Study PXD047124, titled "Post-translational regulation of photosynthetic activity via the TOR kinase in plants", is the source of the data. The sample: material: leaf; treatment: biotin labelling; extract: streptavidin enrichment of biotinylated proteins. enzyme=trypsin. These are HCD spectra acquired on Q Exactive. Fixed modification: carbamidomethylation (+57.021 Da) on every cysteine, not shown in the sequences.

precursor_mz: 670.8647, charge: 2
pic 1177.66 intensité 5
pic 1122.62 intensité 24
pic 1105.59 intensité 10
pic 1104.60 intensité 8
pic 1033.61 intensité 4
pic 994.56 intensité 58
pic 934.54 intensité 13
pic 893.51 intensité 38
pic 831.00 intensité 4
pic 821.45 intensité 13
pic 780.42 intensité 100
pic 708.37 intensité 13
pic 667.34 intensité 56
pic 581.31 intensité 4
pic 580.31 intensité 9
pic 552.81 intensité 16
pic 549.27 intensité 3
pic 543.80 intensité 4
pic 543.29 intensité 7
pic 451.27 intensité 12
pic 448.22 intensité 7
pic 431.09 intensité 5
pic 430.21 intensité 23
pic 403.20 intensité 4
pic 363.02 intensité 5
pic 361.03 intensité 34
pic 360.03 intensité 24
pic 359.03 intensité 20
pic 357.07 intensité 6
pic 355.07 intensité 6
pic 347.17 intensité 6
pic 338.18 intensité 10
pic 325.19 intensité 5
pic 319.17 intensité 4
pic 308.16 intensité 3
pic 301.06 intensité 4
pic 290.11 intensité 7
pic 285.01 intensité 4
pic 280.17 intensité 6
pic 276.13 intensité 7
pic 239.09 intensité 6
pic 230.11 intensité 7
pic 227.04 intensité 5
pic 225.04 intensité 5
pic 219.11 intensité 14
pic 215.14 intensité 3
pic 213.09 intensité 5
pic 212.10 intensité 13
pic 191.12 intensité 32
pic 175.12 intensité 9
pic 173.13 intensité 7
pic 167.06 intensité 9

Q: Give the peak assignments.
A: 175.12 y1 +R | 338.18 y2 +Y | 451.27 y3 +I | 580.31 y4 +E | 667.34 y5 +S | 780.42 y6 +L | 893.51 y7 +I | 994.56 y8 +T | 1122.62 y9 +Q | 219.11 b2 +AF | 347.17 b3 +Q | 448.22 b4 +T | 1104.60 y9-H2O | 1105.59 y9-NH3 | 552.81 y9-H2O²⁺ | 430.21 b4-H2O | 543.29 b5-H2O | 191.12 a2 | 212.10 int(QT-H2O) | 215.14 int(TI) | 230.11 int(QT) | 276.13 int(FQ)

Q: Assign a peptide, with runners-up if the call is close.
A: AFQTILSEIYR
Match confidence: 99%

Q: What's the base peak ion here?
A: m/z 780.42 is y6: the last 6 residues (LSEIYR), charge 1+.

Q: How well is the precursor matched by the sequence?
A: The error is +0.9 ppm relative to the theoretical m/z of 670.8641.

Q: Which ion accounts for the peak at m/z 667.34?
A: That's y5 at m/z 667.34, in other words the last 5 residues (SEIYR), charge 1+.